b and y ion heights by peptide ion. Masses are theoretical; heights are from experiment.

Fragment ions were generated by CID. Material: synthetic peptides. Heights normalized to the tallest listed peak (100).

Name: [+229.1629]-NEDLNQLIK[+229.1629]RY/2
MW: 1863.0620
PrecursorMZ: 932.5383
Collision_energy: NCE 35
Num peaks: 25
338.182 3 y2+
344.213 11 b1+
473.256 19 b2+
525.337 1 y6++
582.359 4 y7++
588.283 100 b3+
638.901 95 y8++
695.440 20 y3+
696.414 35 y9++
701.367 9 b4+
760.935 9 y10++
763.951 21 b9++
808.524 13 y4+
815.410 16 b5+
842.001 71 b10++
921.608 8 y5+
943.468 13 b6+
1049.667 13 y6+
1056.552 16 b7+
1163.710 16 y7+
1169.636 17 b8+
1276.794 95 y8+
1391.821 20 y9+
1520.863 9 y10+
1526.894 7 b9+

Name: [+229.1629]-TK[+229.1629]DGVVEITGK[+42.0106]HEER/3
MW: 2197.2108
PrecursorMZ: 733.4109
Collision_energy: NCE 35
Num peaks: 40
285.635 2 y4++
304.162 11 y2+
331.218 3 b1+
344.742 3 b2++
399.199 3 y6++
402.255 100 b3++
430.766 12 b4++
433.204 4 y3+
449.723 5 y7++
480.300 28 b5++
506.265 4 y8++
529.834 39 b6++
570.263 13 y4+
594.355 76 b7++
620.320 4 y10++
650.897 39 b8++
669.854 7 y11++
688.476 4 b2+
698.365 13 y12++
701.421 56 b9++
740.369 3 y5+
755.878 1 y13++
797.390 29 y6+
803.503 10 b3+
814.985 19 b11++
860.524 2 b4+
883.514 9 b12++
898.438 35 y7+
934.507 8 y14++
948.036 32 b13++
959.593 6 b5+
1011.522 26 y8+
1012.557 44 b14++
1058.661 4 b6+
1140.564 19 y9+
1187.704 5 b7+
1239.633 12 y10+
1300.788 2 b8+
1395.723 22 y12+
1401.835 1 b9+

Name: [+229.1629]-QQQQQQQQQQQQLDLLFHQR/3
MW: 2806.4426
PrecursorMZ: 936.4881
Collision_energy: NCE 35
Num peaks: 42
303.178 10 y2+
350.698 10 y5++
358.229 15 b1+
407.240 3 y6++
440.236 31 y3+
464.754 3 y7++
486.287 18 b2+
521.296 2 y8++
585.325 6 y9++
587.305 74 y4+
614.346 29 b3+
649.354 5 y10++
700.389 42 y5+
713.383 10 y11++
742.405 52 b4+
777.413 11 y12++
813.473 94 y6+
841.442 8 y13++
870.463 66 b5+
905.471 100 y14++
928.500 29 y7+
969.501 5 y15++
998.522 77 b6+
1033.530 3 y16++
1041.584 42 y8+
1097.559 5 y17++
1126.580 71 b7+
1161.589 5 y18++
1169.643 37 y9+
1225.618 6 y19++
1253.143 13 b18++
1254.639 58 b8+
1297.701 24 y10+
1317.173 32 b19++
1382.697 35 b9+
1425.760 15 y11+
1510.756 23 b10+
1553.818 6 y12+
1638.815 10 b11+
1681.877 3 y13+
1766.873 2 b12+
1994.984 2 b14+

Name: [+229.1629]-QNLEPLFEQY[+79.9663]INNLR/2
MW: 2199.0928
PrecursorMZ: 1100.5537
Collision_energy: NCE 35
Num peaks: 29
358.229 10 b1+
402.246 2 y3+
472.272 17 b2+
516.289 4 y4+
585.356 24 b3+
629.373 6 y5+
695.332 1 y10++
714.398 100 b4+
743.858 2 y11++
808.379 1 y12++
811.451 4 b5+
872.403 9 y6+
921.943 1 y14++
924.535 18 b6+
1000.461 10 y7+
1071.604 24 b7+
1129.504 2 y8+
1200.646 21 b8+
1276.572 17 y9+
1328.705 8 b9+
1389.656 13 y10+
1486.709 97 y11+
1571.734 4 b10+
1615.752 3 y12+
1684.818 5 b11+
1728.836 6 y13+
1798.861 2 b12+
1842.879 8 y14+
1912.904 2 b13+